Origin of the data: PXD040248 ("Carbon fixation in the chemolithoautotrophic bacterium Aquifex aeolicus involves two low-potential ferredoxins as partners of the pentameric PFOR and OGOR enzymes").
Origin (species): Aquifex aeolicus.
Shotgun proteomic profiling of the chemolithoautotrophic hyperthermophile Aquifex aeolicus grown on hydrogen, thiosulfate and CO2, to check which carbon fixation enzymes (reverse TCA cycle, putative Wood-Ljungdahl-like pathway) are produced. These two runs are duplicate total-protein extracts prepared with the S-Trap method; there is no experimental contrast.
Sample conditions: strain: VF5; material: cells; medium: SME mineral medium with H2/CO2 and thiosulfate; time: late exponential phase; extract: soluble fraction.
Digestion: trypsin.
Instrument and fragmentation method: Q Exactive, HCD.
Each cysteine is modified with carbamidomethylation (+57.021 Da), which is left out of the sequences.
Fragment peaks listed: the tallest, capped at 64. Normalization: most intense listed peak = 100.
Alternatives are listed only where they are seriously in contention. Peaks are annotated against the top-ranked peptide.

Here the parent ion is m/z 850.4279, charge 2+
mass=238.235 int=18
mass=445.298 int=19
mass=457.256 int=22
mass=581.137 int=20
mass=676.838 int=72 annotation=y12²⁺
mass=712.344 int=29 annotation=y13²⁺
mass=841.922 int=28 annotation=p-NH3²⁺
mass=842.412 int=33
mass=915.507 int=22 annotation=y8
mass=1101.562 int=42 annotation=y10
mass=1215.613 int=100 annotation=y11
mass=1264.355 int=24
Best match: YLAHNGEINTIQGNR [0.90]
Mods: none
Formula: C72H114N24O24
Mass error: -1.5 ppm
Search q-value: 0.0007
Order taken from the database: Y1-L2, G6-E7, I8-R15